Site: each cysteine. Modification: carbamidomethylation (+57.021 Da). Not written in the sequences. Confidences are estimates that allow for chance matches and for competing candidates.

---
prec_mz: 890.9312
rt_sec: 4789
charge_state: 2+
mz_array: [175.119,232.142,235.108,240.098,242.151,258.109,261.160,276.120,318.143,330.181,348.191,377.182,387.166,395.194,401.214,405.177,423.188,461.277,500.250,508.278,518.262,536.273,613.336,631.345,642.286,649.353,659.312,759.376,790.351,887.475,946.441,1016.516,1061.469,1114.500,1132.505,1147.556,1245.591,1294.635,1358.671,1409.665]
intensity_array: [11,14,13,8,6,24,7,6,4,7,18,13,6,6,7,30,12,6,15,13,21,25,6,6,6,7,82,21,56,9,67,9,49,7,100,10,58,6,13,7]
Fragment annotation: 175.119 = y1 +R, 232.142 = y2 +G, 659.312 = y6, 790.351 = y7 +M, 946.441 = y9 +GV, 1061.469 = y10 +D, 1132.505 = y11 +A, 1245.591 = y12 +I, 1358.671 = y13 +L, 276.120 = b3 +STS, 423.188 = b4 +F, 536.273 = b5 +L, 649.353 = b6 +I, 642.286 = y6-NH3, 1114.500 = y11-H2O, 258.109 = b3-H2O, 405.177 = b4-H2O, 518.262 = b5-H2O, 631.345 = b6-H2O, 395.194 = a4, 508.278 = a5, 235.108 = internal SF, 261.160 = internal FL, 330.181 = internal SFL-H2O, 348.191 = internal SFL, 461.277 = internal SFLI
Peptide call: STSFLIADGVMPSNEGR
Confidence: 50%
Not ruled out: STSFLLADGVMPSNEGR - 50%
Leucine and isoleucine cannot be told apart here.
Neutral mass: 1779.848 Da

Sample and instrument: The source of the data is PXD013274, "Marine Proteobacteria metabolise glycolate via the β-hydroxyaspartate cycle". Source organism: Paracoccus denitrificans PD1222. Conditions of this sample: strain: PD1222; material: cells; time: mid-exponential phase; extract: SDS lysate, tryptic peptides (SP3). The digesting enzyme was trypsin. The mass spectrometer was Q Exactive.